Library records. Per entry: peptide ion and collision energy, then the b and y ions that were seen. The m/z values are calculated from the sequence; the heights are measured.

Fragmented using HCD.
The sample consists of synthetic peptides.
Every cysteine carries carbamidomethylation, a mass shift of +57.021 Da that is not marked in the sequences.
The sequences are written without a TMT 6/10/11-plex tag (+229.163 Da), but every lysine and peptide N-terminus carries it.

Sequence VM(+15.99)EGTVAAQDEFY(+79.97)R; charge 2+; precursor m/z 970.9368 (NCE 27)
175.12 = 46 <y1> | 329.24 = 96 <b1> | 418.15 = 14 <y2> | 476.27 = 22 <b2> | 565.22 = 33 <y3> | 605.32 = 50 <b3> |
662.34 = 9 <b4> | 694.26 = 100 <y4> | 763.39 = 25 <b5> | 809.29 = 28 <y5> | 862.45 = 50 <b6> | 933.49 = 40 <b7> |
937.35 = 12 <y6> | 1004.53 = 25 <b8> | 1008.38 = 37 <y7> | 1079.42 = 49 <y8> | 1132.59 = 18 <b9> | 1178.49 = 13 <y9> |
1247.61 = 68 <b10> | 1279.54 = 5 <y10> | 1336.56 = 34 <y11> | 1376.66 = 13 <b11> | 1465.60 = 7 <y12> | 1523.72 = 8 <b12> |
1612.63 = 18 <y13> | 1766.75 = 12 <b13>

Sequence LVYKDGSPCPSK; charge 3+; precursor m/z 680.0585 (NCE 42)
280.68 = 4 <y3 2+> | 343.25 = 65 <b1> | 360.70 = 2 <y4 2+> | 376.28 = 41 <y1> | 409.23 = 1 <y5 2+> | 442.32 = 41 <b2> |
463.31 = 16 <y2> | 481.83 = 6 <b4 2+> | 539.34 = 44 <b5 2+> | 560.36 = 100 <y3> | 567.85 = 14 <b6 2+> | 605.39 = 14 <b3> |
611.37 = 18 <b7 2+> | 659.89 = 1 <b8 2+> | 717.39 = 4 <y9 2+> | 720.39 = 17 <y4> | 739.91 = 7 <b9 2+> | 798.93 = 8 <y10 2+> |
817.44 = 40 <y5> | 848.46 = 9 <y11 2+> | 904.48 = 5 <y6> | 961.50 = 18 <y7> | 1076.52 = 8 <y8> | 1077.67 = 5 <b5> |
1134.69 = 2 <b6> | 1221.72 = 4 <b7>

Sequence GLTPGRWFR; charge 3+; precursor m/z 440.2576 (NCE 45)
175.12 = 62 <y1> | 287.19 = 100 <b1> | 322.19 = 16 <y2> | 361.20 = 1 <y5 2+> | 400.28 = 71 <b2> | 406.25 = 4 <b6 2+> |
409.72 = 9 <y6 2+> | 460.25 = 1 <y7 2+> | 501.32 = 27 <b3> | 508.27 = 21 <y3> | 655.40 = 3 <b5> | 818.44 = 2 <y6>

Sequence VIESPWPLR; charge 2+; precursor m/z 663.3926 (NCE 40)
175.12 = 100 <y1> | 288.20 = 3 <y2> | 329.24 = 92 <b1> | 385.26 = 32 <y3> | 442.32 = 39 <b2> | 571.37 = 58 <b3> |
658.40 = 83 <b4> | 668.39 = 23 <y5> | 755.42 = 58 <y6> | 884.46 = 17 <y7> | 941.53 = 31 <b6> | 997.55 = 35 <y8>

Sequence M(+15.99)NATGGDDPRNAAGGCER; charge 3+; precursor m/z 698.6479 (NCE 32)
175.12 = 1 <y1> | 544.26 = 100 <y10 2+> | 601.77 = 1 <y11 2+> | 834.35 = 1 <y8> | 892.40 = 1 <b7> | 1007.43 = 19 <b8>

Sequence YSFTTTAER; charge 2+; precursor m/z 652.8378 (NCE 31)
175.12 = 93 <y1> | 304.16 = 5 <y2> | 375.20 = 6 <y3> | 393.23 = 37 <b1> | 476.25 = 7 <y4> | 480.27 = 25 <b2> |
577.29 = 9 <y5> | 627.33 = 31 <b3> | 678.34 = 16 <y6> | 728.38 = 37 <b4> | 825.41 = 23 <y7> | 829.43 = 33 <b5> |
912.44 = 100 <y8> | 930.48 = 38 <b6> | 1001.51 = 35 <b7> | 1130.56 = 60 <b8>

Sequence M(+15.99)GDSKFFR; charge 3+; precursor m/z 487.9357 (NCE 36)
175.12 = 51 <y1> | 322.19 = 4 <y2> | 377.21 = 2 <b1> | 413.76 = 6 <y4 2+> | 457.28 = 100 <y5 2+> | 469.26 = 4 <y3> |
497.28 = 13 <b5 2+> | 514.79 = 8 <y6 2+> | 543.30 = 64 <y7 2+> | 549.25 = 5 <b3> | 570.81 = 25 <b6 2+> | 644.34 = 4 <b7 2+>